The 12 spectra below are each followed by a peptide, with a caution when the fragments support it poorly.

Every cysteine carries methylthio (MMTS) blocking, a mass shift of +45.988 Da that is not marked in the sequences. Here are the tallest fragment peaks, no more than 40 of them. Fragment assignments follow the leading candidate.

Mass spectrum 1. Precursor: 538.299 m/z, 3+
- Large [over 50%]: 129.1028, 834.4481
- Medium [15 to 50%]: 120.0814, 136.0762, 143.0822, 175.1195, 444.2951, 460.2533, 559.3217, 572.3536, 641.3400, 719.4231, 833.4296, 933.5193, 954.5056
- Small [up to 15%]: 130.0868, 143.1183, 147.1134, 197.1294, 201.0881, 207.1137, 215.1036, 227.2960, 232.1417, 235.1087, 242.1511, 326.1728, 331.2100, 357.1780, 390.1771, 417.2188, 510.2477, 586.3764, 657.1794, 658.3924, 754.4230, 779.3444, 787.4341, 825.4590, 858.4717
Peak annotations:
175.12 y1 +R
460.25 y4 +GLD
559.32 y5 +V
658.39 y6 +V
787.43 y7 +E
858.47 y8 +A
641.34 b5
754.42 b6 +L
825.46 b7 +A
954.51 b8 +E
Ranking:
* RVQQELAEVVGLDR selected as M+1 (prob. 99%)
Monoisotopic mass: 1610.8740 Da | Bonds covered: 7 of 13 | Observed mass: 1611.875 Da (M+1 peak)

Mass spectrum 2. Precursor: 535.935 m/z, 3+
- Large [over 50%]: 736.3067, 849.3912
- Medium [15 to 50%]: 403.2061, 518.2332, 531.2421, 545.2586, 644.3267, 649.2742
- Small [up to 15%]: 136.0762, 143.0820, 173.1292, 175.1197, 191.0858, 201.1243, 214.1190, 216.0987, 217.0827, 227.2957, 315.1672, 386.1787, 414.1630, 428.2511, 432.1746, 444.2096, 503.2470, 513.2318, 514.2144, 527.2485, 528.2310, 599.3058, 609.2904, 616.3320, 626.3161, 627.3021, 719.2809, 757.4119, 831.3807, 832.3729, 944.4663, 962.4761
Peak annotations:
175.12 y1 +R
403.21 y3 +NN
518.23 y4 +D
649.27 y5 +M
736.31 y6 +S
849.39 y7 +L
962.48 y8 +I
201.12 b2 +IS
545.26 b5 +ETN
644.33 b6 +V
757.41 b7 +I
386.18 y3-NH3
719.28 y6-NH3
831.38 y7-H2O
944.47 y8-H2O
527.25 b5-H2O
528.23 b5-NH3
626.32 b6-H2O
627.30 b6-NH3
173.13 a2
616.33 a6
214.12 int. NV
216.10 int. TN
217.08 int. SE
315.17 int. TNV
428.25 int. TNVI
432.17 int. SETN
444.21 int. ETNV
Ranking:
* ISETNVILSMDNNR (prob. 99%)
Monoisotopic mass: 1604.7828 Da | Bonds covered: 9 of 13 | From protein: Keratin, type II cytoskeletal 1 (KRT1, P04264) | Position in protein: 330-343 | Taxon: Homo sapiens | Observed mass: 1604.783 Da

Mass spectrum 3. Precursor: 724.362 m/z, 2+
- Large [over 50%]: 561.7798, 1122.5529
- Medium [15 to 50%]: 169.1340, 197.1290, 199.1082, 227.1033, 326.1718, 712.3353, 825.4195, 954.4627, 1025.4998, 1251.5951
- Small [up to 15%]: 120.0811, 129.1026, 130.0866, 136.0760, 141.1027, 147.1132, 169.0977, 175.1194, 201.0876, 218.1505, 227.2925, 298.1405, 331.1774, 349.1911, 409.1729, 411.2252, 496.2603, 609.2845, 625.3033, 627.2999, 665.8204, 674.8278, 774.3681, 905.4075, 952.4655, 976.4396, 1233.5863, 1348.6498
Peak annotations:
147.11 y1 +K
218.15 y2 +A
349.19 y3 +M
496.26 y4 +F
625.30 y5 +E
712.34 y6 +S
825.42 y7 +L
954.46 y8 +E
1025.50 y9 +A
1122.55 y10 +P
561.78 y10++
1251.60 y11 +E
1348.65 y12 +P
674.83 y12++
197.13 b2 +VP
326.17 b3 +E
952.47 b9
129.10 y1-H2O
130.09 y1-NH3
1233.59 y11-H2O
665.82 y12-H2O++
169.13 a2
141.10 int. PA-CO
169.10 int. PA
199.11 int. PE-CO
201.09 int. AE
227.10 int. PE
298.14 int. EPA
411.23 int. PAEL
627.30 int. PAELSE
120.08 immonium F
Ranking:
* VPEPAELSEFMAK (prob. 99%)
Monoisotopic mass: 1446.7065 Da | Bonds covered: 12 of 12 | Observed mass: 1446.709 Da

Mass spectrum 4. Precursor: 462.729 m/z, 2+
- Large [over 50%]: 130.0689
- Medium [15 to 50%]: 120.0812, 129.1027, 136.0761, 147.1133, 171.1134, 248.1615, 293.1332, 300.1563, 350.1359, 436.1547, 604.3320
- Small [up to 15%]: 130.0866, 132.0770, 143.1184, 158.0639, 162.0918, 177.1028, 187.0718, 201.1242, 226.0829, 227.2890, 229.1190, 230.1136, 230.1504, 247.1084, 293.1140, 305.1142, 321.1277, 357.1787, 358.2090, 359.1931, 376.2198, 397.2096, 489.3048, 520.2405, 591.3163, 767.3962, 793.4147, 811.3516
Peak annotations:
147.11 y1 +K
248.16 y2 +T
376.22 y3 +Q
489.30 y4 +I
604.33 y5 +D
767.40 y6 +Y
158.06 b1 +[Delta:H(2)C(2)]-M
321.13 b2 +Y
436.15 b3 +D
129.10 y1-H2O
130.09 y1-NH3
230.15 y2-H2O
358.21 y3-H2O
359.19 y3-NH3
130.07 a1
293.13 a2
201.12 int. DI-CO
229.12 int. DI
230.11 int. QT
357.18 int. DIQ
520.24 int. YDIQ
136.08 immonium Y
Ranking:
* [Delta:H(2)C(2)]-MYDIQTK (prob. 85%)
* something else (prob. 15%)
Monoisotopic mass: 923.4423 Da | Bonds covered: 6 of 6 | Observed mass: 923.443 Da

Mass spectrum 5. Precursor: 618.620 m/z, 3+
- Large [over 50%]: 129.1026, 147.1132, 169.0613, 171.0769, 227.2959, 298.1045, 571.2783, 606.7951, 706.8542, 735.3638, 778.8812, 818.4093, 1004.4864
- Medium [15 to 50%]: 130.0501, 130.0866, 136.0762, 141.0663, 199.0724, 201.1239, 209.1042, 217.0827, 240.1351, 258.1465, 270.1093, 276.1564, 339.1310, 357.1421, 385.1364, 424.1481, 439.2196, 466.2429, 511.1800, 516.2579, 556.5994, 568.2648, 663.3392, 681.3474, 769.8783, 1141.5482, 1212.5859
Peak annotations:
147.11 y1 +K
276.16 y2 +E
439.22 y3 +Y
568.26 y4 +E
681.35 y5 +L
818.41 y6 +H
1004.49 y7 +W
1141.55 y8 +H
571.28 y8++
1212.59 y9 +A
606.80 y9++
663.34 y10++ +I
706.85 y11++ +S
735.36 y12++ +G
778.88 y13++ +S
169.06 b2 +Q[Ammonia-loss]G
298.10 b3 +E
385.14 b4 +S
129.10 y1-H2O
130.09 y1-NH3
258.15 y2-H2O
769.88 y13-H2O++
424.15 b5-H2O
511.18 b6-H2O
141.07 a2
270.11 a3
357.14 a4
199.07 int. ES-H2O
201.12 int. SI
209.10 int. AH
217.08 int. ES
136.08 immonium Y
Ranking:
* Q[Ammonia-loss]GESGSIAHWHLEYEK (prob. 70%)
* something else (prob. 30%)
Observed mass: 1852.838 Da

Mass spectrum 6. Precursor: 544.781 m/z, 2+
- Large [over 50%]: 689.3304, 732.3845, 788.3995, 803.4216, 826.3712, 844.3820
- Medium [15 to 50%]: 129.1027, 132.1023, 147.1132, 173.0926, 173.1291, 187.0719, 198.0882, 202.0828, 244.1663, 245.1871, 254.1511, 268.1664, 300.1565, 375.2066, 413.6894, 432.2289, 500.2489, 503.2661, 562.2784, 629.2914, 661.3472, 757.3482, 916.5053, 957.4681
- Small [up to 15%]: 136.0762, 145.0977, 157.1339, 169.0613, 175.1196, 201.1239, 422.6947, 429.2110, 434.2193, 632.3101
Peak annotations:
132.10 y1 +L
245.19 y2 +L
429.21 b4
500.25 b5 +A
629.29 b6 +E
757.35 b7 +Q
844.38 b8 +S
422.69 b8++
957.47 b9 +L
826.37 b8-H2O
413.69 b8-H2O++
Ranking:
* KGQDAEQSLL (prob. 99%)
Monoisotopic mass: 1087.5510 Da | Bonds covered: 6 of 9 | Observed mass: 1087.547 Da

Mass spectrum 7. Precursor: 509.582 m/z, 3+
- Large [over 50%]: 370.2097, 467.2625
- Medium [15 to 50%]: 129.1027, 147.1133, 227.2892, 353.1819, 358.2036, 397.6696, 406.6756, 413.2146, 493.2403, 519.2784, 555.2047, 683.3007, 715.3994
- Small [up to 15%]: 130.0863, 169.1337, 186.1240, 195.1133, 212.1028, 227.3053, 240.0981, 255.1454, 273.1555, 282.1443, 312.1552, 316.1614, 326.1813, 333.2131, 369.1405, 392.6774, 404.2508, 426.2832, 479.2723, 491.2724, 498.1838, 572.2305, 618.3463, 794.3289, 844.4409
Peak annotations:
147.11 y1 +K
333.21 y3 +SV
404.25 y4 +A
519.28 y5 +D
618.35 y6 +V
715.40 y7 +P
358.20 y7++
844.44 y8 +E
369.14 b3 +QEE[Dehydrated]
498.18 b4 +E
555.20 b5 +G
683.30 b6 +K
406.68 b7++ +E
129.10 y1-H2O
130.09 y1-NH3
240.10 b2-H2O
794.33 b7-H2O
397.67 b7-H2O++
186.12 int. GK
312.16 int. PVD
Ranking:
* QEE[Dehydrated]EGKEPVDASVK (prob. 30%)
* QE[Dehydrated]EEGKEPVDASVK (prob. 25%)
* QEEE[Dehydrated]GKEPVDASVK (prob. 25%)
* something else (prob. 20%)
Localization is not certain.
Observed mass: 1525.724 Da

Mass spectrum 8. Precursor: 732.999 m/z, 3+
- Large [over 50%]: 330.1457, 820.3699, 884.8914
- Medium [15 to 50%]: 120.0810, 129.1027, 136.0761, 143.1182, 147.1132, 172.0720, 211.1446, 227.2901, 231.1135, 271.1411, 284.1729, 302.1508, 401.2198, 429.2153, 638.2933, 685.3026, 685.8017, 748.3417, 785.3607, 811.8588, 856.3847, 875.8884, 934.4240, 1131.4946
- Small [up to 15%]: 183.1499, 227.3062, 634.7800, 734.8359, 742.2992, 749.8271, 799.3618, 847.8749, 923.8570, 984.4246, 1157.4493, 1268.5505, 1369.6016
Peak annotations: -
Ranking: not identified
Observed mass: 2195.975 Da

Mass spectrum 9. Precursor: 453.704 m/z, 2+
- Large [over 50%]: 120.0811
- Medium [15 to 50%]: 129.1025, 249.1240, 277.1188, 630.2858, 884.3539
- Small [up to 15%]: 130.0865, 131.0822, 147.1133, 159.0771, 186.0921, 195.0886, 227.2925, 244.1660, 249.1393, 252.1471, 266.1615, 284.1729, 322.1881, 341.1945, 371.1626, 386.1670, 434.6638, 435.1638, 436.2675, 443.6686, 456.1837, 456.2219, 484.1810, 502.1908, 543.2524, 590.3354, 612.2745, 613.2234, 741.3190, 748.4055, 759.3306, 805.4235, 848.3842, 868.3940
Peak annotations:
147.11 y1 +K
284.17 y2 +H
341.19 y3 +G
456.22 y4 +N[Deamidated]
543.25 y5 +S
630.29 y6 +S
759.33 y7 +E
277.12 b2 +FE
129.10 y1-H2O
130.09 y1-NH3
266.16 y2-H2O
612.27 y6-H2O
741.32 y7-H2O
371.16 y7-H2O++
249.12 a2
195.09 int. GH
120.08 immonium F
Ranking:
* FESSN[Deamidated]GHK (prob. 90%)
Monoisotopic mass: 905.3879 Da | Bonds covered: 7 of 7 | Observed mass: 905.393 Da

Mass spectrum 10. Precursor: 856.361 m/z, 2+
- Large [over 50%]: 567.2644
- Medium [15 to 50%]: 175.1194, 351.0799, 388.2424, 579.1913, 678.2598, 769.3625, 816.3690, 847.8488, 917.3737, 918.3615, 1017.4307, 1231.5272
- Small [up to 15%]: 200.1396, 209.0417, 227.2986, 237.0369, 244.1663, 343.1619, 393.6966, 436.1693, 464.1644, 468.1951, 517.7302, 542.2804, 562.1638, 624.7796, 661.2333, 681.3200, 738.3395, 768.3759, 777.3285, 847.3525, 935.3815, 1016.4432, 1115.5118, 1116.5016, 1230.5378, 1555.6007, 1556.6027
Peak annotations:
175.12 y1 +R
388.24 y3 +GR
393.70 y7++
935.38 y8 +C
468.20 y8++
517.73 y9++ +V
567.26 y10++ +V
624.78 y11++ +D
681.32 y12++ +I
738.34 y13++ +N
237.04 b2 +SC
351.08 b3 +N
464.16 b4 +I
579.19 b5 +D
678.26 b6 +V
777.33 b7 +V
542.28 y5-H2O
768.38 y7-H2O
769.36 y7-NH3
917.37 y8-H2O
918.36 y8-NH3
1016.44 y9-H2O
1017.43 y9-NH3
1115.51 y10-H2O
1116.50 y10-NH3
1230.54 y11-H2O
1231.53 y11-NH3
562.16 b5-NH3
661.23 b6-NH3
209.04 a2
436.17 a4
847.35 p-H2O++
847.85 p-NH3++
343.16 int. NID
Ranking:
* SCNIDVVCPEGDGRR (prob. 90%)
Monoisotopic mass: 1710.6946 Da | Bonds covered: 9 of 14 | From protein: Protease 1 (P15636) | Position in protein: 210-224 | Taxon: Achromobacter lyticus | Observed mass: 1710.707 Da

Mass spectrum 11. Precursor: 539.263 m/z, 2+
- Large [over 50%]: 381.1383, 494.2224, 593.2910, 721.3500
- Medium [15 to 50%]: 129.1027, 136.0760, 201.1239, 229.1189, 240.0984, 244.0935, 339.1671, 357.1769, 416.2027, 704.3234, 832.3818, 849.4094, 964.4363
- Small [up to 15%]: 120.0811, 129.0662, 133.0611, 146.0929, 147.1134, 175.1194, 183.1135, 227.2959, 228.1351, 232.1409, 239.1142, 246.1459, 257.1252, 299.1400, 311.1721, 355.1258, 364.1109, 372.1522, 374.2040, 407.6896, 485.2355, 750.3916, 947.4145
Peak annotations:
175.12 y1 +R
232.14 y2 +G
381.14 y3 +C
494.22 y4 +I
593.29 y5 +V
721.35 y6 +Q
849.41 y7 +Q
964.44 y8 +D
229.12 b2 +LD
357.18 b3 +Q
485.24 b4 +Q
364.11 y3-NH3
704.32 y6-NH3
832.38 y7-NH3
947.41 y8-NH3
339.17 b3-H2O
201.12 a2
228.14 int. QV
244.09 int. DQ
257.13 int. QQ
372.15 int. DQQ
Ranking:
* LDQQVICGR (prob. 99%)
Monoisotopic mass: 1076.5107 Da | Bonds covered: 8 of 8 | Observed mass: 1076.511 Da

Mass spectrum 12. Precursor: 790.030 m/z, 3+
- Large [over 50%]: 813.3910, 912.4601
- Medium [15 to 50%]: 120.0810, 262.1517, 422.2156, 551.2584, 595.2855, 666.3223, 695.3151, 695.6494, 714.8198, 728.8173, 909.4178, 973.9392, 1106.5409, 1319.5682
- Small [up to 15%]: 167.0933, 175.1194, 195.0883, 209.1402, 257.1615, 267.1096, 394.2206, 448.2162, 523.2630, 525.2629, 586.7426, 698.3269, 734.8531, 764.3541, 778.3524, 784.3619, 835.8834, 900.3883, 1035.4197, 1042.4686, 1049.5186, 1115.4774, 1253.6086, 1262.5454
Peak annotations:
175.12 y1 +R
262.15 y2 +S
448.22 y4 +GE
595.29 y5 +F
666.32 y6 +A
813.39 y7 +F
912.46 y8 +V
1049.52 y9 +H
525.26 y9++
1106.54 y10 +G
1253.61 y11 +F
734.85 y13++ +SQ
835.88 y15++ +SD
909.42 y16++ +F
973.94 y17++ +E
1042.47 y18++ +H
422.22 b5
551.26 b6 +E
698.33 b7 +F
900.39 b9 +SD
1115.48 b11 +SQ
1262.55 b12 +F
1319.57 b13 +G
728.82 b14++ +H
778.35 b15++ +V
394.22 a5
523.26 a6
784.36 p-NH3+++
167.09 int. GH-CO
195.09 int. GH
267.11 int. HE
120.08 immonium F
Ranking:
* GGGIHEFSDSQFGHVFAFGESR (prob. 99%)
Monoisotopic mass: 2367.0669 Da | Bonds covered: 15 of 21 | Observed mass: 2367.068 Da

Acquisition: Species of origin: Arabidopsis thaliana. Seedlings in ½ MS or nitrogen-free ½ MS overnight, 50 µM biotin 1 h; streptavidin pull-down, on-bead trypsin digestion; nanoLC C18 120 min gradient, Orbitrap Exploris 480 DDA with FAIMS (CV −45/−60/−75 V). Sample details: strain: Col-0; material: seedlings, 7-day-old; extract: streptavidin pull-down of biotinylated proteins, on-bead trypsin digest. Digestion: trypsin. Fragmentation was carried out by HCD, with Orbitrap Exploris 480 as the instrument.